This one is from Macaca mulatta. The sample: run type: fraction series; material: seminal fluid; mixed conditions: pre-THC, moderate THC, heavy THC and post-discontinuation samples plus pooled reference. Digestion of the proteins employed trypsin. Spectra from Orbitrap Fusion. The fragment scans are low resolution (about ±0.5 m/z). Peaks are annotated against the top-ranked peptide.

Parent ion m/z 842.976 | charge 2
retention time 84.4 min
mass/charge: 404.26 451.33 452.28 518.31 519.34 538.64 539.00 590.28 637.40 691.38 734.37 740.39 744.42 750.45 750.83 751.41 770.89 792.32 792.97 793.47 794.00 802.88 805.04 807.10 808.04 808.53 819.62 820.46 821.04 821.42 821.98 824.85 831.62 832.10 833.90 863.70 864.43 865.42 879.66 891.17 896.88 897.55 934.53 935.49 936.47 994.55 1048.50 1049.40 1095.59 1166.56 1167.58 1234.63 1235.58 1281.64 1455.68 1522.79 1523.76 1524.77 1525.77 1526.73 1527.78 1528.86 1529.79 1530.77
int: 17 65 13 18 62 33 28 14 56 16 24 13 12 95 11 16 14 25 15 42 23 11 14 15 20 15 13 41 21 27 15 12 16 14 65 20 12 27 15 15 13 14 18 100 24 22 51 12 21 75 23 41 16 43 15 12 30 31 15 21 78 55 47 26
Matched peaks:
- 451.33: y1 +K[TMTpro]
- 637.40: y2 +W
- 750.45: y3 +L
- 865.42: y4 +D
- 994.55: y5 +E
- 1095.59: y6 +T
- 1166.56: y7 +A
- 1281.64: y8 +D
- 404.26: b1 +[TMTpro]-V
- 519.34: b2 +D
- 590.28: b3 +A
- 691.38: b4 +T
- 820.46: b5 +E
- 935.49: b6 +D
- 1048.50: b7 +L
- 1234.63: b8 +W
- 833.90: precursor-H2O²⁺
- 452.28: y1 M+1
- 936.47: b6 M+1
- 1049.40: b7 M+1
- 1167.58: y7 M+1
- 1235.58: b8 M+1
Best candidate: [TMTpro]-VDATEDLWK[TMTpro]
How sure: 99%
Not ruled out: none found
Mods: a TMTpro tag on the N-terminus and a TMTpro tag on K9 | Formula: C64[13C]14H123N13[15N]4O23 | Calculated monoisotopic mass: 1683.9329 Da | Cleavages seen: 8 of 8 | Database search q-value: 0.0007 | Protein match: S-formylglutathione hydrolase (ESD, F6Z3Y0) | Position in protein: 107-115 | Neutral mass: 1683.937 Da